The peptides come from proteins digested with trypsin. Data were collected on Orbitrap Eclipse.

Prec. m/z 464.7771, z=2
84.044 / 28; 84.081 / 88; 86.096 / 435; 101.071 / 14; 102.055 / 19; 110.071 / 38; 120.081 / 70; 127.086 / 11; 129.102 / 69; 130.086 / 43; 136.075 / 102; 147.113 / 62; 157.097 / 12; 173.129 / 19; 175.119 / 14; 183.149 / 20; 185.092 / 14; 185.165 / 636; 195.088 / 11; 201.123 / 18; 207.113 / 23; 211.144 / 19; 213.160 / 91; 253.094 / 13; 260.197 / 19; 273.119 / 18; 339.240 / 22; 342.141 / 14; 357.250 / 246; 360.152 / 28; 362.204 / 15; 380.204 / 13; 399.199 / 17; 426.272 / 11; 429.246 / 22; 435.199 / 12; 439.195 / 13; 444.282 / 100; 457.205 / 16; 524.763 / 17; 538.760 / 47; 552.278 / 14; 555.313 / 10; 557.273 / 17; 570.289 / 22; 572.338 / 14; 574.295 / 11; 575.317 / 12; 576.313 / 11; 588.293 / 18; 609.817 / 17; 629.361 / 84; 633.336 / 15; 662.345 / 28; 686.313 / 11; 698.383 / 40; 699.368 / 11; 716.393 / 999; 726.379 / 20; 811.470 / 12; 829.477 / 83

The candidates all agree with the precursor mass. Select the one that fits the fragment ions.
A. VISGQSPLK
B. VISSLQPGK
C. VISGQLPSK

Candidate A. How many b and y ions match? 9 for A, 6 for B and 7 for C.

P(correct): 0.99
Peak annotations: {"147.113": "y1 +K", "260.197": "y2 +L", "357.250": "y3 +P", "444.282": "y4 +S", "572.338": "y5 +Q", "629.361": "y6 +G", "716.393": "y7 +S", "829.477": "y8 +I", "213.160": "b2 +VI", "129.102": "y1-H2O", "130.086": "y1-NH3", "339.240": "y3-H2O", "426.272": "y4-H2O", "555.313": "y5-NH3", "698.383": "y7-H2O", "699.368": "y7-NH3", "811.470": "y8-H2O", "185.165": "a2", "157.097": "int. SP-CO", "173.129": "int. IS-CO", "183.149": "int. PL-CO", "185.092": "int. SP", "201.123": "int. IS", "211.144": "int. PL", "273.119": "int. SGQ", "360.152": "int. SGQS", "84.044": "Q-NH3 immonium", "84.081": "K-NH3 immonium", "86.096": "L/I immonium", "101.071": "Q immonium"}
Likely also present: KSGVGFGPSNVNTK (3+, m/z 464.58): y3 362.204, b5 429.246, y5 575.317, b6 576.313, b7 633.336, y6 662.345